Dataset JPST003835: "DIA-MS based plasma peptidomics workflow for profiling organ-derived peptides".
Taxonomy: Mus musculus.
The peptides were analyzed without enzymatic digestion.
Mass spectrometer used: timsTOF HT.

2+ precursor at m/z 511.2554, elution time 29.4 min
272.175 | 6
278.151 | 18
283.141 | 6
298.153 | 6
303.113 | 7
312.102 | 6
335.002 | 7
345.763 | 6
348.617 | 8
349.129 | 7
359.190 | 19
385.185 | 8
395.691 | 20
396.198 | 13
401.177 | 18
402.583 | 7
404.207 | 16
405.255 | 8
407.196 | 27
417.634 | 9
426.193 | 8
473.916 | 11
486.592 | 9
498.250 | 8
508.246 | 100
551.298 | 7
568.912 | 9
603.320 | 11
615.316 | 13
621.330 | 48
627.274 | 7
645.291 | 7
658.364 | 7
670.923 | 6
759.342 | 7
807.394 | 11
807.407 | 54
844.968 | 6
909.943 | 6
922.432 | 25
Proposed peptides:
1. VDWLTEKM (prob. 0.99)
PTMs: none; Elemental formula: C46H72N10O14S; Calculated mass: 1020.4950 Da; Precursor neutral mass: 1020.496 Da; Order not fixed by the main ion series: K7-M8
Peak identities:
y2	278.151
y3	407.196
y4	508.246
y5	621.330
y6	807.407
y6^2+	404.207
y7	922.432
b3	401.177
b5	615.316
y5-H2O	603.320
y6-NH3^2+	395.691
internal TEK	359.190